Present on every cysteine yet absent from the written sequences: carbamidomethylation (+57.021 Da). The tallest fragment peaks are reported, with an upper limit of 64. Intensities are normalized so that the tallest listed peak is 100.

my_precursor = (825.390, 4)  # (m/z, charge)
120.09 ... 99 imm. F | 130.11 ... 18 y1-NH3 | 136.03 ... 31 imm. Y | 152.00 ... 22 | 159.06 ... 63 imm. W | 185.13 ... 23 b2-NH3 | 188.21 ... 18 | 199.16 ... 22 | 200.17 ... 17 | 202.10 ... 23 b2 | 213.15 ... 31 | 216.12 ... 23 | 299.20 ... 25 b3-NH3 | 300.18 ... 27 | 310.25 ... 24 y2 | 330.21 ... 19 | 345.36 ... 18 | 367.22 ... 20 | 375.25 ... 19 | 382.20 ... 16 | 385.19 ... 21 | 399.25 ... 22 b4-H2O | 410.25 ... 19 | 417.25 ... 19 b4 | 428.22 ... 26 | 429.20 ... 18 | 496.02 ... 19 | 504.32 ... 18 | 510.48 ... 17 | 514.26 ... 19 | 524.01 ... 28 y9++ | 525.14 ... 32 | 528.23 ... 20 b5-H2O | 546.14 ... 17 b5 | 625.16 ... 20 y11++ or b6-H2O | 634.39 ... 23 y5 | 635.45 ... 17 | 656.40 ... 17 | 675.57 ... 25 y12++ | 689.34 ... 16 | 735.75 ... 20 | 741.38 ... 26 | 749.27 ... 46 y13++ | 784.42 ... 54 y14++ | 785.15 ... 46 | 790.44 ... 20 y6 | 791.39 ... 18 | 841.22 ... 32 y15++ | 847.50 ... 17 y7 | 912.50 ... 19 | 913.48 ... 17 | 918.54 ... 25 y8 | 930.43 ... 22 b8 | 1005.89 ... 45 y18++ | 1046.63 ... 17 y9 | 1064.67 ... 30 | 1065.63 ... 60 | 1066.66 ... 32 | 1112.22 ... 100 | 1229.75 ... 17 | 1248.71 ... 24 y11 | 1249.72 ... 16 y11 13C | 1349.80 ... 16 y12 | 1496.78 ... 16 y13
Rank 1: SNNTEPTWFPDSQNLAFTSDQAGRPQVYK - near certain, 99%
Calculated monoisotopic mass: 3297.5327 Da; Source protein: Tol-Pal system protein TolB (tolB, P0A857); Protein's organism: Escherichia coli; Order not shown by the fragments: S1-N2, N3-T4, P6-W8, F9-D11, S12-N14, S19-D20, P25-V27, Y28-K29

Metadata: The analysed material came from Escherichia coli. Sample details: material: cell pellet; medium: Mueller-Hinton II broth; time: overnight culture. Digestion was done with trypsin. Spectra were recorded on Orbitrap Fusion Lumos using HCD fragmentation. Low-resolution MS/MS; allow 0.5 m/z on fragment masses.